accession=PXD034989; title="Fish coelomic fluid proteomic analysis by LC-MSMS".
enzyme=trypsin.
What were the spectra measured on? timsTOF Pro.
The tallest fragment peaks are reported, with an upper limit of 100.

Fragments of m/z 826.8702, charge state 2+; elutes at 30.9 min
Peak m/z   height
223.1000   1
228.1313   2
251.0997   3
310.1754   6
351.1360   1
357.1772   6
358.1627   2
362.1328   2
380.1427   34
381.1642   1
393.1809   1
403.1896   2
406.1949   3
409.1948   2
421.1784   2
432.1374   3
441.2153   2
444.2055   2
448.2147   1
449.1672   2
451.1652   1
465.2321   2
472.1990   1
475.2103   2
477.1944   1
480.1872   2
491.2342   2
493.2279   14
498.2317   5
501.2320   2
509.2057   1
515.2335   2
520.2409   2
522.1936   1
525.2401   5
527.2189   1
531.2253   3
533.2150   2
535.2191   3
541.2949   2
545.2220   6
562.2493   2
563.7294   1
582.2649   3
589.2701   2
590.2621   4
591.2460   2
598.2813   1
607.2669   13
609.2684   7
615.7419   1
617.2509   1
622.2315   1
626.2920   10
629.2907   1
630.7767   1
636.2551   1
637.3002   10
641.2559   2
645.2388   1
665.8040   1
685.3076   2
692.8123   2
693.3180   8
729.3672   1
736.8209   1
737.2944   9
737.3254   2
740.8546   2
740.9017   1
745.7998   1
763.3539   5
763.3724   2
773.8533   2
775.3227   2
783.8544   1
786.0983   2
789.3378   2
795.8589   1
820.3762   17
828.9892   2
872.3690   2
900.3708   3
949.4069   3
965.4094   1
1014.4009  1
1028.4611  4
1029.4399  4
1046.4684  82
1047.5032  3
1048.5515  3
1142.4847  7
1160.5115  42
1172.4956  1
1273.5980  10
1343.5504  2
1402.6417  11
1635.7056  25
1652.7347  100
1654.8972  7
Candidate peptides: {"SYELNPEGHQGMYK": "very strong, 99%"}
Modifications: none
Calculated monoisotopic mass: 1651.7301 Da
Mass error: -2.5 ppm
Intensity explained: 73%
Bond coverage: 11 of 13
Protein: Alpha-2-macroglobulin-like (LOC113115113, A0A6P6QXH9)
Protein positions: 188-201
Peak labels:
mz,ion
1652.7347,parent
1046.4684,y9
1160.5115,y10
380.1427,b3
820.3762,y7
493.2279,b4
607.2669,b5
1402.6417,y12
626.2920,y5
637.3002,y11++
1273.5980,y11
693.3180,y12-NH3++
1142.4847,y10-H2O
609.2684,y5-NH3
357.1772,internal ELN
310.1754,y2
763.3539,y6
498.2317,y4
1028.4611,y9-H2O
1029.4399,y9-NH3
251.0997,b2
949.4069,y8
406.1949,internal YEL
480.1872,internal QGMY
1343.5504,b12
515.2335,y9-NH3++
475.2103,y8++
228.1313,internal LN
441.2153,y3
362.1328,b3-H2O
465.2321,a4
589.2701,b5-H2O
421.1784,internal PEGH
692.8123,y12-H2O++
872.3690,b8-H2O
520.2409,internal YELN